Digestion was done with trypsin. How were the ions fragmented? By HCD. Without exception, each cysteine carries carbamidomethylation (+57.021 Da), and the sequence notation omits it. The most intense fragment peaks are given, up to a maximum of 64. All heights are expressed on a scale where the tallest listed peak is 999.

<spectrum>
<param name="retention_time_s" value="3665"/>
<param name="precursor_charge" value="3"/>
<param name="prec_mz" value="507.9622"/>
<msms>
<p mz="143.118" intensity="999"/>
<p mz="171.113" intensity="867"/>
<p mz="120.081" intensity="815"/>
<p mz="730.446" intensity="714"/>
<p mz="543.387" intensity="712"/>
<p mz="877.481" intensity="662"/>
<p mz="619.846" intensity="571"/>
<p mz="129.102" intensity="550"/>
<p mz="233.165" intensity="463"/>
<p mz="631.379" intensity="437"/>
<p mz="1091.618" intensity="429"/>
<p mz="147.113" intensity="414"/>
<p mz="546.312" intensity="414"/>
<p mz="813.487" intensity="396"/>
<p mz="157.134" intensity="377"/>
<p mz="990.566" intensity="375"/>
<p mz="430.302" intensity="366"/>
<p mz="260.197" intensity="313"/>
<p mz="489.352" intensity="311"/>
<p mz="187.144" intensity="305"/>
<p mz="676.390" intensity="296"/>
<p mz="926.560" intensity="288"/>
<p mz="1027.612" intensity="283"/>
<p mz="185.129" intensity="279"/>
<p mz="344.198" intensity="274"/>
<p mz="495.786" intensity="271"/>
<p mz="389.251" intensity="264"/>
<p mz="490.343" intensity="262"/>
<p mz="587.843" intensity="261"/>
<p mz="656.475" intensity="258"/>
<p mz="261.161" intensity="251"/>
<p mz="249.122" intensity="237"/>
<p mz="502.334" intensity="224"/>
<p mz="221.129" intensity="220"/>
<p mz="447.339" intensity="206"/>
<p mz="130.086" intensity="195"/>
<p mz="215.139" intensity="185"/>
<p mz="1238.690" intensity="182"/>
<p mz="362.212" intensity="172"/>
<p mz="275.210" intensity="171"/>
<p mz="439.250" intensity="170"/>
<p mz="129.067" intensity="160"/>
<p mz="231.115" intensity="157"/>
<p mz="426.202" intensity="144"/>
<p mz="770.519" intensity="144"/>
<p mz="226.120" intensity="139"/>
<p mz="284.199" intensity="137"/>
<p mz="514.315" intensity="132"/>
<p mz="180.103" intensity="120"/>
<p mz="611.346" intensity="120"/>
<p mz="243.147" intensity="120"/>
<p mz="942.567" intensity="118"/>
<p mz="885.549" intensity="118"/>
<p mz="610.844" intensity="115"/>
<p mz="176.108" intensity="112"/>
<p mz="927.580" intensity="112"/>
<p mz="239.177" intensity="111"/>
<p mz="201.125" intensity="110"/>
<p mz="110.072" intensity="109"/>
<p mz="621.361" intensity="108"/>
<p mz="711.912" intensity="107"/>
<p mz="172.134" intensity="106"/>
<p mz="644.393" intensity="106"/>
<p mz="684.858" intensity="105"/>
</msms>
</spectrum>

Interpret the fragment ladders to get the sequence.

Precursor: m/z 507.9622; charge: 3+; neutral mass: 1520.865 Da.

Beginning at water plus a proton (19.018), read the y ions from the C-terminus:
y1 147.113: +128.095 = K
y2 275.210: +128.097 = K
y3 389.251: +114.041 = N
y4 502.334: +113.083 = L/I
y5 631.379: +129.045 = E
y6 730.446: +99.067 = V
y7 877.481: +147.035 = M(+15.99)
y8 990.566: +113.085 = L/I
y9 1091.618: +101.052 = T
y10 1238.690: +147.072 = F
Delta mass, final y ion to intact peptide (MH+): 283.18 = unidentified residues

The b-ion series, read from the N-terminus, with a start of 1.007 (one proton):
b2 171.113: +170.106 = a gap that fits A + V, or G + L/I (order open)
b3 284.199: +113.086 = L/I

That gives (170.106 Da)LFTLM(+15.99)VELNKK; these steps do not settle the rest. Read L as L or I.

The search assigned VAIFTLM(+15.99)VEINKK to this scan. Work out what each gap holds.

Gap 170.106 -> VA (170.106)
Whole peptide: calculated 1520.864 Da, measured 1520.865.

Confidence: firm, 99%
Matched peaks: 120.081 -> imm F | 129.102 -> y1-H2O | 130.086 -> y1-NH3 | 143.118 -> a2 | 147.113 -> y1 | 157.134 -> internal AI-CO | 171.113 -> b2 | 185.129 -> internal AI | 187.144 -> internal TL-CO | 215.139 -> internal TL | 221.129 -> internal FT-CO | 231.115 -> internal FT-H2O | 233.165 -> internal IF-CO | 243.147 -> internal NK | 249.122 -> internal FT | 261.161 -> internal IF | 275.210 -> y2 | 284.199 -> b3 | 389.251 -> y3 | 439.250 -> y7²⁺ | 495.786 -> y8²⁺ | 502.334 -> y4 | 514.315 -> y9-CH4SO²⁺ | 546.312 -> y9²⁺ | 587.843 -> y10-CH4SO²⁺ | 610.844 -> y10-H2O²⁺ | 611.346 -> y10-H2O²⁺ 13C | 619.846 -> y10²⁺ | 631.379 -> y5 | 644.393 -> y11-CH4SO²⁺ | 676.390 -> y11²⁺ | 711.912 -> y12²⁺ | 730.446 -> y6 | 813.487 -> y7-CH4SO | 877.481 -> y7 | 990.566 -> y8 | 1027.612 -> y9-CH4SO | 1091.618 -> y9 | 1238.690 -> y10